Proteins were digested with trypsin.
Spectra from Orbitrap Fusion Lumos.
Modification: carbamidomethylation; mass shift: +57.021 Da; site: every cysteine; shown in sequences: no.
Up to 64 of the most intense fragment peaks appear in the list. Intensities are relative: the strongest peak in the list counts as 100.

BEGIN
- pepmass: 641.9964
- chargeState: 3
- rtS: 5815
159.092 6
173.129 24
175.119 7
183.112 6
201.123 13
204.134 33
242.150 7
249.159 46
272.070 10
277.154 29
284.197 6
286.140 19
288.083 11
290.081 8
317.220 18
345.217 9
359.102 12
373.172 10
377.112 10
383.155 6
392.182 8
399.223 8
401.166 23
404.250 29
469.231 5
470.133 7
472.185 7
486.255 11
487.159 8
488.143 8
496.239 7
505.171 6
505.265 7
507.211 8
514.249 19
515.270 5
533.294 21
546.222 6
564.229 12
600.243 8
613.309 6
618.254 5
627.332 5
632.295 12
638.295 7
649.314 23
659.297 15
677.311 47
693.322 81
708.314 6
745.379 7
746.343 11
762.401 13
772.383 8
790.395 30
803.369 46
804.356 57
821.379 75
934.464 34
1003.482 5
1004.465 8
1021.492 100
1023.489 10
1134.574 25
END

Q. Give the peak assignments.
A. 204.134 y(2) +GK; 317.220 y(3) +I; 404.250 y(4) +S; 533.294 y(5) +E; 693.322 y(6) +C; 821.379 y(7) +Q; 934.464 y(8) +L; 1021.492 y(9) +S; 1134.574 y(10) +I; 277.154 b(2) +IY; 505.265 b(4) +LD; 677.311 b(6) +DG; 790.395 b(7) +L; 803.369 y(7)-18; 804.356 y(7)-17; 1003.482 y(9)-18; 1004.465 y(9)-17; 659.297 b(6)-18; 772.383 b(7)-18; 249.159 a(2); 649.314 a(6); 762.401 a(7); 173.129 internal IS-28; 183.112 internal IS-18; 201.123 internal IS; 242.150 internal LQ; 272.070 internal CE-18; 284.197 internal GLI; 286.140 internal DGL; 288.083 internal DDG; 290.081 internal CE; 359.102 internal CES-18; 377.112 internal CES; 392.182 internal YLD; 399.223 internal DGLI; 401.166 internal LDDG; 505.171 internal QCES; 507.211 internal YLDD

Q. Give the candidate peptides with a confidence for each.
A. IYLDDGLISLQCESIGK
Match probability: 0.99
Competing matches: none close

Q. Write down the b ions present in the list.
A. b2, b4, b6 and b7.